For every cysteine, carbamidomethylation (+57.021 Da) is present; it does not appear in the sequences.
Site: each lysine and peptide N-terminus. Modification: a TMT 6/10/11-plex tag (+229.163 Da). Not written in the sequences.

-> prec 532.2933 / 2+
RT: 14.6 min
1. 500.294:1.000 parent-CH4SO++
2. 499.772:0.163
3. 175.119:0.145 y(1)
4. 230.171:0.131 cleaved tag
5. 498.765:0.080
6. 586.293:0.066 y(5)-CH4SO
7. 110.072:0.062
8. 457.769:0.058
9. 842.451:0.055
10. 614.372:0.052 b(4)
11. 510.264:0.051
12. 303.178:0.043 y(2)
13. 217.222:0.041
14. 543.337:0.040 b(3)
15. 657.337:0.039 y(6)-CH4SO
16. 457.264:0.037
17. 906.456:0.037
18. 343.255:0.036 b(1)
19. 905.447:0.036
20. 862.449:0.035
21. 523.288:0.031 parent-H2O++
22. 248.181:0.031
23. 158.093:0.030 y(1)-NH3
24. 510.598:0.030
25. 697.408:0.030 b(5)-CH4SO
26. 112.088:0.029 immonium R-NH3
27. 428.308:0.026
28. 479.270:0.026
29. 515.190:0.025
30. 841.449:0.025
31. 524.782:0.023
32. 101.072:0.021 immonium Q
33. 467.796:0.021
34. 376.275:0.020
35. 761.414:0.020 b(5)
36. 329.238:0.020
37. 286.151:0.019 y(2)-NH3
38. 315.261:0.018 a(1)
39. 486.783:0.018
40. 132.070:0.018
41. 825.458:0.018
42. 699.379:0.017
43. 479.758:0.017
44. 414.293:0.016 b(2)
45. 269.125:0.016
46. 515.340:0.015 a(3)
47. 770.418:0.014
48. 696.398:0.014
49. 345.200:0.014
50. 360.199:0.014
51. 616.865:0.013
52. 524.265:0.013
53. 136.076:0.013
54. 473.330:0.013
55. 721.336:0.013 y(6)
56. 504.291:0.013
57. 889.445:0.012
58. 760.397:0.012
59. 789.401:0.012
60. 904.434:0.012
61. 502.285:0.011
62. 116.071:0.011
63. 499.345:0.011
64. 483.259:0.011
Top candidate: LAEAM(+15.99)QR - 99%
Formula: C41[13C]4H79N12[15N]O14S
Monoisotopic mass: 1062.5695 Da
Precursor error: +2.4 ppm
Order taken from the database: none

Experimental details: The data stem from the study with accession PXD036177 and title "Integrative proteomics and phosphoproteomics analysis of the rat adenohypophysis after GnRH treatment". The sample was sourced from Rattus norvegicus. The sample: material: adenohypophysis; multiplexed conditions: negative control and GnRH (gonadorelin) treated. Digestion protease: trypsin. Instrument used: Q Exactive HF. Fragmentation used: HCD.